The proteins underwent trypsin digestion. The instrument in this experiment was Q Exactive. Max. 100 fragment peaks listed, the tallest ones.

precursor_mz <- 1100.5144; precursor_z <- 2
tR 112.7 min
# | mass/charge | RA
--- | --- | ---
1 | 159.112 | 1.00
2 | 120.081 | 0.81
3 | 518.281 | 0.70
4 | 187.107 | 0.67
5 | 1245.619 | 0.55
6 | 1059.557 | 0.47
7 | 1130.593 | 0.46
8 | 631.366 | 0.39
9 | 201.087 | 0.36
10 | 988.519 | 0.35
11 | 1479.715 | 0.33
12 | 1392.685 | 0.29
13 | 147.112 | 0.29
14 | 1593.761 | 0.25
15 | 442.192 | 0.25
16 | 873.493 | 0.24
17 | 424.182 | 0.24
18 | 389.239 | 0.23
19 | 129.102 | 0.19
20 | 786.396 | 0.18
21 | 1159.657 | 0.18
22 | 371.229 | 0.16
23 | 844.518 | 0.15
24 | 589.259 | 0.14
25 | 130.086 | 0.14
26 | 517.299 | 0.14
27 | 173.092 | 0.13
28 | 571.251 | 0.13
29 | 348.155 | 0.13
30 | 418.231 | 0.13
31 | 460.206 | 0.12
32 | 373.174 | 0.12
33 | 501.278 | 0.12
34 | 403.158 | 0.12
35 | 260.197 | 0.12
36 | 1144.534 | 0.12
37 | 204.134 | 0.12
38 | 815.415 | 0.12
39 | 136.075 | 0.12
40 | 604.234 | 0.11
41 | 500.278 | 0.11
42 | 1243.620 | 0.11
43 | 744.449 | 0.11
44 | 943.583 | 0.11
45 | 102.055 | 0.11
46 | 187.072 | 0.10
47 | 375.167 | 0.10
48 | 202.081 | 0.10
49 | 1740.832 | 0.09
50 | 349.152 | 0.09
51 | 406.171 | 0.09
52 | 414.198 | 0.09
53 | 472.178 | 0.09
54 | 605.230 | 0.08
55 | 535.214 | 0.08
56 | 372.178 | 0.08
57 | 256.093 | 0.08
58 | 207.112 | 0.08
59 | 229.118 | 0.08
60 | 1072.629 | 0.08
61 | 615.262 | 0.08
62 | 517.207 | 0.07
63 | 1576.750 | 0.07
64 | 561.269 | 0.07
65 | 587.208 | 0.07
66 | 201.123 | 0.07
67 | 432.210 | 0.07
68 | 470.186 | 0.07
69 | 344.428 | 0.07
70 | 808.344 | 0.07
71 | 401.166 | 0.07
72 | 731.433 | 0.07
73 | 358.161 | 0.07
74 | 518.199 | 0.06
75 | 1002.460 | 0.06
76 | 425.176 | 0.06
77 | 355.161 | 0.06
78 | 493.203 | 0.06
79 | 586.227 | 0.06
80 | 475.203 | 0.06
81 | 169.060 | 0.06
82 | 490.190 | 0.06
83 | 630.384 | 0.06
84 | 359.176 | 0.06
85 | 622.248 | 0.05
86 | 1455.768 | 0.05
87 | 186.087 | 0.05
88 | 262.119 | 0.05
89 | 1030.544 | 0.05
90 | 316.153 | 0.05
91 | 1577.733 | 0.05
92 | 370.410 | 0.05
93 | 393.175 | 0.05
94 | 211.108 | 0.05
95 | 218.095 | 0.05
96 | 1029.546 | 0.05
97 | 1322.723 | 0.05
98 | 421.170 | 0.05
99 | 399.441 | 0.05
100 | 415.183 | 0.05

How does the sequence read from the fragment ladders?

Neutral mass 2199.014 Da (precursor m/z 1100.5144, 2+).

The y series is read from the C-terminus and starts from water plus a proton (19.018):
y1 147.112: +128.094 = K
y2 260.197: +113.085 = L/I
y3 389.239: +129.042 = E
y4 518.281: +129.042 = E
y5 631.366: +113.085 = L/I
y6 744.449: +113.083 = L/I
y7 873.493: +129.044 = E
y8 988.519: +115.026 = D
y9 1059.557: +71.038 = A
y10 1130.593: +71.036 = A
y11 1245.619: +115.026 = D
y12 1392.685: +147.066 = F
y13 1479.715: +87.030 = S
y14 1593.761: +114.046 = N
y15 1740.832: +147.071 = F
What is left from the last y ion to MH+: 459.19 = an open gap

b ladder, starting at 1.007 for a proton, read from the N-terminus:
b2 187.107: +186.100 = a gap consistent with S + V
b3 316.153: +129.046 = E
b4 373.174: +57.021 = G
b5 460.206: +87.032 = S
b? 808.344: +348.138 = an open gap

These singly charged ions give only part of the sequence: [186.100]EGSFNSFDAADELLEELK. Leu and Ile weigh the same, so both are written L.

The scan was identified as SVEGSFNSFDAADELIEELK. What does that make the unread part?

- SV: calculated 186.100, observed 186.100
The peptide's calculated mass is 2199.022 Da.

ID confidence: 99%
Fragment assignments: [(159.11, "a2"), (120.08, "imm. F"), (518.28, "y4"), (187.11, "b2"), (1245.62, "y11"), (1059.56, "y9"), (1130.59, "y10"), (631.37, "y5"), (988.52, "y8"), (1479.72, "y13"), (1392.69, "y12"), (147.11, "y1"), (1593.76, "y14"), (442.19, "b5-18"), (873.49, "y7"), (389.24, "y3"), (129.10, "y1-18"), (371.23, "y3-18"), (589.26, "b6-18"), (130.09, "y1-17"), (460.21, "b5"), (373.17, "b4"), (260.20, "y2"), (744.45, "y6"), (102.06, "imm. E"), (187.07, "EG internal"), (202.08, "NS internal"), (1740.83, "y15"), (349.15, "SFN internal"), (406.17, "GSFN internal"), (372.18, "IEE internal"), (229.12, "VE internal"), (1576.75, "y14-17"), (201.12, "VE-28 internal"), (432.21, "a5"), (808.34, "b8"), (358.16, "DEL internal"), (355.16, "b4-18"), (169.06, "EG-18 internal"), (262.12, "FN internal"), (316.15, "b3"), (211.11, "VE-18 internal"), (421.17, "EGSF internal")]